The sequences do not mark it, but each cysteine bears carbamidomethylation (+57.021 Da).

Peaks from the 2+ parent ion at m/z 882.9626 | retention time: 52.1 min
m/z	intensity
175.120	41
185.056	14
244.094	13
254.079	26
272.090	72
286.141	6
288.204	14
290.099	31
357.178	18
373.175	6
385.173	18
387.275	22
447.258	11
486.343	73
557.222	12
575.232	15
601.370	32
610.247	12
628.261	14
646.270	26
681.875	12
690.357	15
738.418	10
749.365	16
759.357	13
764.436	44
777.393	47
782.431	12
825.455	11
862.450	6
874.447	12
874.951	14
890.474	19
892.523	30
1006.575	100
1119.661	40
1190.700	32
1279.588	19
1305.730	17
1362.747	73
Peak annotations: y1 = 175.120; y2 = 288.204; y3 = 387.275; y4 = 486.343; y5 = 601.370; y6 = 764.436; y7 = 892.523; y8 = 1006.575; y9 = 1119.661; y10 = 1190.700; y11 = 1305.730; y12 = 1362.747; y12(2+) = 681.875; y13(2+) = 738.418; y15(2+) = 825.455; b3 = 290.099; b6 = 575.232; b7 = 646.270; b8 = 759.357; b12 = 1279.588; b2-H2O = 185.056; b3-H2O = 272.090; b4-H2O = 385.173; b6-H2O = 557.222; b7-H2O = 628.261; precursor-NH3(2+) = 874.447; int. GDA = 244.094; int. LGD = 286.141; int. LGDA = 357.178; int. SLGD = 373.175; precursor-NH3(2+) 13C = 874.951
Proposed peptide: N(deam)SSLGDAINKYDVVIR
Reliability: 99%
Calculated monoisotopic mass: 1763.9054 Da; Bonds covered: 14 of 15; Protein: CMP-N-acetylneuraminate-beta-galactosamide-alpha-2,3-sialyltransferase 4 (ST3GAL4, Q11206); Residues: 131-146; Taxon: Homo sapiens; Observed mass: 1763.911 Da; Residues the ladder does not order: none

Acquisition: The biological material was derived from Homo sapiens. Peptides were generated by digestion with trypsin. Dissociation method: HCD.